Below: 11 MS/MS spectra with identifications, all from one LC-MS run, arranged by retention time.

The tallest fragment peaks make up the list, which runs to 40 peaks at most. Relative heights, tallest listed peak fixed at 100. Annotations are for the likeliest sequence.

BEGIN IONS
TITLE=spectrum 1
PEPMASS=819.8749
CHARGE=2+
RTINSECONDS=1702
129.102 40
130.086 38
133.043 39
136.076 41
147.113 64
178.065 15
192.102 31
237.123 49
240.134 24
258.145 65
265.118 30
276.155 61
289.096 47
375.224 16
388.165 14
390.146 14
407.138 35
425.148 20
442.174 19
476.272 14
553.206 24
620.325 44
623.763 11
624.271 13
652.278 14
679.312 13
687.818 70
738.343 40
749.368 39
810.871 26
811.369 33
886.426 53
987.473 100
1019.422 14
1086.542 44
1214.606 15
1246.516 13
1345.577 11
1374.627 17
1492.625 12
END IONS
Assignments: y1-H2O at 129.102; y1-NH3 at 130.086; imm. C(cam) at 133.043; imm. Y at 136.076; y1 at 147.113; a2 at 237.123; y2-H2O at 258.145; b2 at 265.118; y2 at 276.155; internal C[Carbamidomethyl]Q at 289.096; y3 at 375.224; internal C[Carbamidomethyl]QV at 388.165; internal TC[Carbamidomethyl]Q at 390.146; b3-H2O at 407.138; b3 at 425.148; y4 at 476.272; b4 at 553.206; y6 at 620.325; b11-H2O++ at 623.763; b5 at 652.278; y12-NH3++ at 679.312; y12++ at 687.818; y13++ at 738.343; y7 at 749.368; prec-H2O++ at 810.871; prec-NH3++ at 811.369; y8 at 886.426; y9 at 987.473; b8 at 1019.422; y10 at 1086.542; y11 at 1214.606; b11-H2O at 1246.516; b12-H2O at 1345.577; y12 at 1374.627; b13 at 1492.625
Top candidate: YTC[Carbamidomethyl]QVTHEGSTVEK (99%)
Molecular formula: C68H107N19O26S
Observed mass: 1637.735 Da

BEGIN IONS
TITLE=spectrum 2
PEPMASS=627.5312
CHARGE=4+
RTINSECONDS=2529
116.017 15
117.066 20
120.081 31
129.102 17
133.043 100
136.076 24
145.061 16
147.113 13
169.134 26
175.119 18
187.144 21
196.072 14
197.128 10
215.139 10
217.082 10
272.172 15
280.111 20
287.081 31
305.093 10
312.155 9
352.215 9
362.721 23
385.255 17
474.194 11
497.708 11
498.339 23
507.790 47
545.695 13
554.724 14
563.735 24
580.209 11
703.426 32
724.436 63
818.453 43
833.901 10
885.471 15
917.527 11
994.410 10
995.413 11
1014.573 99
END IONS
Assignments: a2 at 117.066; imm. F at 120.081; y1-H2O at 129.102; imm. C(cam) at 133.043; b2 at 145.061; y1 at 147.113; b3-H2O at 287.081; b3 at 305.093; internal PVD at 312.155; y6++ at 352.215; y9++ at 507.790; y6 at 703.426; y7 at 818.453; y8 at 917.527; y9 at 1014.573
Top candidate: GSC[Carbamidomethyl]FC[Carbamidomethyl]NGHADQC[Carbamidomethyl]VPVDGFRPVK (90%)
Molecular formula: C105H159N33O33S3
From protein: Netrin 4 (NTN4, A0ABI7ZYD2)
Position in protein: 260-281
Observed mass: 2506.096 Da

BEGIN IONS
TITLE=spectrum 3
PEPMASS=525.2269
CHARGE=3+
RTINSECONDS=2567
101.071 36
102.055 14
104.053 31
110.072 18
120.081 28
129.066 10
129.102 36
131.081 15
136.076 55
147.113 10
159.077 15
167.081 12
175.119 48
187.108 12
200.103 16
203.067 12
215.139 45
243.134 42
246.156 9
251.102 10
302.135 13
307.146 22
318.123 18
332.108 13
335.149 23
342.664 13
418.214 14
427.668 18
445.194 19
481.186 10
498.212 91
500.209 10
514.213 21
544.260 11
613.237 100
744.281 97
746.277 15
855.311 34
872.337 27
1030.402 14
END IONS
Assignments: imm. Q at 101.071; imm. E at 102.055; imm. M at 104.053; internal SA-CO at 131.081; imm. Y at 136.076; internal SA at 159.077; y1 at 175.119; internal VS at 187.108; internal AQ at 200.103; internal SD at 203.067; a2 at 215.139; b2 at 243.134; internal SDV at 302.135; y2-NH3 at 318.123; internal ESD at 332.108; y2 at 335.149; y6-H2O++ at 427.668; b4 at 445.194; y3-NH3 at 481.186; y3 at 498.212; b5 at 544.260; y4 at 613.237; y5 at 744.281; y6-NH3 at 855.311; y6 at 872.337; y8 at 1030.402
Top candidate: LESDVSAQMDYC[Carbamidomethyl]R (99%)
Molecular formula: C63H100N18O25S2
From protein: Fibrinogen beta chain (FGB, A0ABI7Z0Z5)
Position in protein: 252-264
Observed mass: 1572.659 Da

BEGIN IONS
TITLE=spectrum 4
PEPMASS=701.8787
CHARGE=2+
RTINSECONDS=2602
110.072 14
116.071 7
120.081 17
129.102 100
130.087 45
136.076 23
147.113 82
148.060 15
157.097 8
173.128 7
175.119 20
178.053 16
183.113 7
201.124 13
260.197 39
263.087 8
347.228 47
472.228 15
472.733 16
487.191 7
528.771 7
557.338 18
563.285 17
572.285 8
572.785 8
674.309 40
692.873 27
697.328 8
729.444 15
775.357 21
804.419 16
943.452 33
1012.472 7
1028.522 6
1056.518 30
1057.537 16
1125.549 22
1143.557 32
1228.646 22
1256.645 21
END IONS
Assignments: y1-H2O at 129.102; y1-NH3 at 130.087; y1 at 147.113; internal LS-CO at 173.128; internal LS-H2O at 183.113; internal LS at 201.124; y2 at 260.197; y3 at 347.228; b9++ at 472.228; b9++ M+1 at 472.733; b10++ at 528.771; y10++ at 557.338; b11-H2O++ at 563.285; b11++ at 572.285; b11++ M+1 at 572.785; b6 at 674.309; prec-H2O++ at 692.873; y7 at 729.444; b7 at 775.357; b9 at 943.452; b10 at 1056.518; b11-H2O at 1125.549; b11 at 1143.557; a12 at 1228.646; b12 at 1256.645
Top candidate: SSDRLDTPALSLK (99%)
Molecular formula: C59H103N17O22
From protein: Collagen type VI alpha 3 chain (COL6A3, A0ABI7X184)
Position in protein: 746-758
Observed mass: 1401.743 Da

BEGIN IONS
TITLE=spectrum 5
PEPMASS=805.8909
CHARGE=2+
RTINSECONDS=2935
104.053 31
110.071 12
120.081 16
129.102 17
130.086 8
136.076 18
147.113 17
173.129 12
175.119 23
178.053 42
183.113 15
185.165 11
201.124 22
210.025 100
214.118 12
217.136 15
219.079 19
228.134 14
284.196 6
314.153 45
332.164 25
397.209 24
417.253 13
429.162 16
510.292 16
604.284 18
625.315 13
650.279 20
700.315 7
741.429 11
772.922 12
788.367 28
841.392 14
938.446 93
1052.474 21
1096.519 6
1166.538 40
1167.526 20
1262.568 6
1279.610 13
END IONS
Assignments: imm. M at 104.053; y1-H2O at 129.102; y1-NH3 at 130.086; imm. Y at 136.076; y1 at 147.113; a2 at 173.129; b2-H2O at 183.113; b2 at 201.124; internal SM at 219.079; internal IN at 228.134; b3-H2O at 314.153; b3 at 332.164; y3 at 397.209; internal PSED at 429.162; y4 at 510.292; y5 at 625.315; y7 at 841.392; y8 at 938.446; y9 at 1052.474; y10 at 1166.538; y11-NH3 at 1262.568; y11 at 1279.610
Top candidate: ISMINNPSEDISYK (99%)
Molecular formula: C69H111N17O25S
From protein: UDP-glucose glycoprotein glucosyltransferase 1 (UGGT1, A0ABI7YAP5)
Position in protein: 793-806
Observed mass: 1609.767 Da

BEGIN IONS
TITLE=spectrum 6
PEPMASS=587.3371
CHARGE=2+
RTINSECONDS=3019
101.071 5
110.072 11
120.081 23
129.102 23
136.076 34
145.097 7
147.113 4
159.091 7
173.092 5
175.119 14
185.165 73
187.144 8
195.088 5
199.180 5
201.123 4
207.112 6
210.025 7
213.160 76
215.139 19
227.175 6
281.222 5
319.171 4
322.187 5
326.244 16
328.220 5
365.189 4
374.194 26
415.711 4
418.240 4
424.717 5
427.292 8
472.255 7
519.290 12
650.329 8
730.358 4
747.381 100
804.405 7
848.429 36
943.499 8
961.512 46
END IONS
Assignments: y1 at 175.119; a2 at 185.165; internal LT-CO at 187.144; internal LL-CO at 199.180; internal TV at 201.123; b2 at 213.160; internal LT at 215.139; internal LL at 227.175; y3 at 319.171; b3 at 326.244; internal LLT at 328.220; y7-H2O++ at 365.189; y7++ at 374.194; y8-H2O++ at 415.711; y4 at 418.240; y8++ at 424.717; b4 at 427.292; y9-H2O++ at 472.255; y5 at 519.290; y6 at 650.329; y7-NH3 at 730.358; y7 at 747.381; y8 at 848.429; y9-H2O at 943.499; y9 at 961.512
Top candidate: VLLTPMTVGSR (99%)
Molecular formula: C51H92N14O15S
From protein: Collagen type XII alpha 1 chain (COL12A1, A0ABI7XGY5)
Position in protein: 366-376
Observed mass: 1172.660 Da

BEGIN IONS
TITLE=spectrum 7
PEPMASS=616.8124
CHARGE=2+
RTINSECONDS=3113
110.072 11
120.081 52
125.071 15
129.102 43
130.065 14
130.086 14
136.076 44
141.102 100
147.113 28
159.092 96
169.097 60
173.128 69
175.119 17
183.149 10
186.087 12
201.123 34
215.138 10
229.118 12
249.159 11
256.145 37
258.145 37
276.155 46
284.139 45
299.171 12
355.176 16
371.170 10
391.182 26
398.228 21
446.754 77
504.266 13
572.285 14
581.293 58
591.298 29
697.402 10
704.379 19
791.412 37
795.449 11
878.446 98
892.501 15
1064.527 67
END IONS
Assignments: y1-H2O at 129.102; y1-NH3 at 130.086; a2 at 141.102; y1 at 147.113; imm. W at 159.092; b2 at 169.097; internal SL-CO at 173.128; internal SL at 201.123; internal ID at 229.118; internal PW-CO at 256.145; y2-H2O at 258.145; y2 at 276.155; internal PW at 284.139; b3 at 355.176; internal PWS at 371.170; y3 at 391.182; y4 at 504.266; y10-H2O++ at 572.285; y10++ at 581.293; y5 at 591.298; y6 at 704.379; y7 at 791.412; y8 at 878.446; y9 at 1064.527
Top candidate: APWSSLSIDEK (99%)
Molecular formula: C55H85N13O19
From protein: Cytochrome c oxidase subunit 4 (COX4I1, A0ABI7WGZ5)
Position in protein: 77-87
Observed mass: 1231.610 Da

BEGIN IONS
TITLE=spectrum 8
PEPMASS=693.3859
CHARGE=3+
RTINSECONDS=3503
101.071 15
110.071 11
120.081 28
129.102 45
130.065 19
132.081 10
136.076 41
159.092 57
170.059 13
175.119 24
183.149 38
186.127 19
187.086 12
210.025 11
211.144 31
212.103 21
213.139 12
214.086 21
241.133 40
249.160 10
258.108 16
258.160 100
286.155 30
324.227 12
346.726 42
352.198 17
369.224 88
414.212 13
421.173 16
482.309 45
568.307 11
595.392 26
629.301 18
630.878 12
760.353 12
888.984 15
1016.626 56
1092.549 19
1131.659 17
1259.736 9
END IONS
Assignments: imm. Q at 101.071; imm. Y at 136.076; imm. W at 159.092; y1 at 175.119; internal LP-CO at 183.149; internal LP at 211.144; internal PN at 212.103; internal QE at 258.108; a2 at 258.160; b2 at 286.155; internal LPL at 324.227; y6++ at 346.726; y3-NH3 at 352.198; y3 at 369.224; b3 at 414.212; internal QEY at 421.173; y4 at 482.309; y5 at 595.392; y9 at 1016.626; y10 at 1131.659; y11 at 1259.736
Top candidate: WVQEYIKDPNLPLLPPR (99%)
Molecular formula: C99H152N24O25
From protein: C-C motif chemokine (CCL16, A0ABI7YZ07)
Position in protein: 81-97
Observed mass: 2077.136 Da

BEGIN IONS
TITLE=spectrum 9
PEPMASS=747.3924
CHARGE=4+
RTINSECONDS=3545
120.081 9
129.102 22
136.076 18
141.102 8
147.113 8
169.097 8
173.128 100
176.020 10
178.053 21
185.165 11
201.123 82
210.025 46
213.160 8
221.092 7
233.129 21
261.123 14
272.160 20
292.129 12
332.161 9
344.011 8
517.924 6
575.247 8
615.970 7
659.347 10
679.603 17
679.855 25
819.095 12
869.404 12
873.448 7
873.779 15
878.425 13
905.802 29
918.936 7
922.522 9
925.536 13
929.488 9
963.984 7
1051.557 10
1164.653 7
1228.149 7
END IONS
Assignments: imm. F at 120.081; y1-H2O at 129.102; imm. Y at 136.076; internal AP-CO at 141.102; y1 at 147.113; internal AP at 169.097; a2 at 173.128; b2 at 201.123; internal PY-CO at 233.129; internal PY at 261.123; b3 at 272.160; internal APY at 332.161; internal PYAQD at 575.247; y23++++ at 679.603; y23++++ M+1 at 679.855; y21+++ at 819.095; y22+++ at 873.448; y22+++ M+1 at 873.779; y23+++ at 905.802; y8 at 922.522; y24+++ at 929.488; y9 at 1051.557; y10 at 1164.653; y21++ at 1228.149
Top candidate: SLAPYAQDVQEKLNHQLEGLAFQMKK (90%)
Molecular formula: C133H212N36O40S
From protein: Apolipoprotein A-IV (APOA4, M3W955)
Position in protein: 222-247
Observed mass: 2985.540 Da

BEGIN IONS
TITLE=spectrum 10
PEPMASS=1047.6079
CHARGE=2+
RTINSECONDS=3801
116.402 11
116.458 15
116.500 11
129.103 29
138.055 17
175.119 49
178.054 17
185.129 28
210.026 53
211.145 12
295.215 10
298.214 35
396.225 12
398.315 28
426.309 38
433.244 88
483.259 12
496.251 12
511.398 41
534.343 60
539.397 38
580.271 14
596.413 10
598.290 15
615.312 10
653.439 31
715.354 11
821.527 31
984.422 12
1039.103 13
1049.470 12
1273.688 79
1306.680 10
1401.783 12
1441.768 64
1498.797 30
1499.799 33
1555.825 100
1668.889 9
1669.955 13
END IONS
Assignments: y1 at 175.119; internal LA at 185.129; b3-H2O at 295.215; internal LAL at 298.214; a4 at 398.315; b4 at 426.309; a5 at 511.398; y4 at 534.343; b5 at 539.397; b6 at 596.413; b7 at 653.439; b9 at 821.527; prec-NH3++ at 1039.103; y12 at 1273.688; y14 at 1441.768; y15 at 1498.797; y15 M+1 at 1499.799; y16 at 1555.825; y17 at 1668.889
Top candidate: KLALLGGPAPNTGAALDFVLR (90%)
Molecular formula: C96H160N26O26
From protein: Collagen type VI alpha 3 chain (COL6A3, A0ABI7X184)
Position in protein: 891-911
Observed mass: 2093.201 Da

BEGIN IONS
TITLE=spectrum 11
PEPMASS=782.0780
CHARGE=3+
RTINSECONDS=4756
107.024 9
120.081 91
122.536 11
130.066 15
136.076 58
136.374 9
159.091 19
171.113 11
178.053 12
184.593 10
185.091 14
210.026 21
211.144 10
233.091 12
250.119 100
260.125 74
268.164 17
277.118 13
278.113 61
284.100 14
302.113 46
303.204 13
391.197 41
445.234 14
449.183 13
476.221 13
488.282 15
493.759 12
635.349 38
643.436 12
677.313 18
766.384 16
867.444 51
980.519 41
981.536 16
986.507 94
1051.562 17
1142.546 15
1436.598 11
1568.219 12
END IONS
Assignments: imm. F at 120.081; imm. Y at 136.076; a2 at 250.119; b2 at 278.113; y3 at 303.204; b3 at 391.197; y5 at 488.282; y6 at 635.349; b6 at 677.313; y7 at 766.384; y8 at 867.444; y9 at 980.519; y10 at 1051.562
Top candidate: NYITNALVTTTTALTMFNAGVK (90%)
Molecular formula: C104H170N26O33S
From protein: Peptidase M20 dimerisation domain-containing protein (PM20D1, A0ABI7XTH0)
Position in protein: 328-349
Observed mass: 2343.212 Da

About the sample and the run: Taxonomy: Felis catus. Kidney amyloid fibrils extracted by collagenase digestion, Tris-EDTA homogenisation and water extraction; urea/DTT solubilised, alkylated, trypsin digested, C18 cleanup; nanoLC C18 70 min gradient, Q Exactive positive mode, top-10 HCD DDA. The sample: strain: domestic short hair; material: kidney; health: AA amyloidosis with renal failure; setting: animal shelter. The proteins had been digested by trypsin. The instrument in this experiment was Q Exactive; ions were fragmented by HCD.